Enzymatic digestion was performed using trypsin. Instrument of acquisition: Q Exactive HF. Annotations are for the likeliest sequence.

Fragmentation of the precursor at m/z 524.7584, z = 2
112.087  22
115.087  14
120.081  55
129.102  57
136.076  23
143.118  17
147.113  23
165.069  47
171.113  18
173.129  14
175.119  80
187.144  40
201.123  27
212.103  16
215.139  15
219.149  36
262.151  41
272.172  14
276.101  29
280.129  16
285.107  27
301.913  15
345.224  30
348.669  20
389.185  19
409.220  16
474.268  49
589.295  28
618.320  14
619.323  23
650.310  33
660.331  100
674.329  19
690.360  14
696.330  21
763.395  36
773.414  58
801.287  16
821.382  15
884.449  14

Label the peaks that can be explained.
y1 +R	175.119
y3 +GI	345.224
y4 +E	474.268
y5 +D	589.295
y6 +A	660.331
y7 +I	773.414
b2 +M(+15.99)Q	276.101
b3 +I	389.185
y8-NH3	884.449
b2-CH4SO	212.103
imm. R-NH3	112.087

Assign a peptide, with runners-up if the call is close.
M(+15.99)QIADEGIR
Probability correct: 99%

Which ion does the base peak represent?
Ion: y6. m/z: 660.331. Corresponds to the last 6 residues (ADEGIR), charge 1+.

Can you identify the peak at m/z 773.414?
The peak at m/z 773.414 is y7: the last 7 residues (IADEGIR), charge 1+.